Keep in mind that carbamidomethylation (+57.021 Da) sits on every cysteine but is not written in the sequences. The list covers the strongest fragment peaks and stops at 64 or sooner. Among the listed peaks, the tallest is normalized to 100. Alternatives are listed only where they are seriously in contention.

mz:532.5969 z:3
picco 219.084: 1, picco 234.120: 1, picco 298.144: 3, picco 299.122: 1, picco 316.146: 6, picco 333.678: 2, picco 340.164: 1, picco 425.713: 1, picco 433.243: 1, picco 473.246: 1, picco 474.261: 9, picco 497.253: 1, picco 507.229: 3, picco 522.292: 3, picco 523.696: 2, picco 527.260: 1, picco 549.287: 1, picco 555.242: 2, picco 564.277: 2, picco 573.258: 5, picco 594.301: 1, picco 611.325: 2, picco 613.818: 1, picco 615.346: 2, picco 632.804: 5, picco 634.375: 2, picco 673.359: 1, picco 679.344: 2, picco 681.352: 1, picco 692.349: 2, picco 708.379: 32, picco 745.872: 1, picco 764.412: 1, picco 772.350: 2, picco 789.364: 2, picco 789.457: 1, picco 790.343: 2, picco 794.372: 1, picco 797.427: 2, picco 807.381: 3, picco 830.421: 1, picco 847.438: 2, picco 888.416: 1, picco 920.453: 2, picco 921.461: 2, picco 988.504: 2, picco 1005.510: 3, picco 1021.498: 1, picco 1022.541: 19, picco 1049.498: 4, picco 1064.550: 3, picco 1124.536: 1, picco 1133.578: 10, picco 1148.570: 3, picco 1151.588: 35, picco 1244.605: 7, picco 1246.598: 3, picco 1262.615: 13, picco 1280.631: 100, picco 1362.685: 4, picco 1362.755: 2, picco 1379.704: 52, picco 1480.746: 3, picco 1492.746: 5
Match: DTVEESARPHLEGR
Reliability: 0.99
Molecular formula: C65H106N22O25
Cleavages seen: 8 of 13
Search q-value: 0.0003
Protein: NADH:ubiquinone oxidoreductase core subunit V3 (Ndufv3, Q3U422)
Peaks accounted for:
* 298.144 = b3-H2O
* 316.146 = b3
* 474.261 = y4
* 594.301 = y5-NH3
* 611.325 = y5
* 681.352 = y12-H2O++
* 708.379 = y6
* 847.438 = y7-NH3
* 888.416 = b8
* 1005.510 = y9-NH3
* 1022.541 = y9
* 1133.578 = y10-H2O
* 1151.588 = y10
* 1262.615 = y11-H2O
* 1280.631 = y11
* 1362.685 = y12-NH3
* 1379.704 = y12
* 1480.746 = y13

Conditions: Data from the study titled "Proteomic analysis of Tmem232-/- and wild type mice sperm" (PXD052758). This one is from Mus musculus. Conditions of this sample: material: sperm from caudal epididymis; time: 8 weeks old; multiplexed genotypes: Tmem232 knockout and wild type. Digestion: trypsin. Data were collected on timsTOF Pro. Fragments with a clear isotope pattern were recalculated as singly charged ions.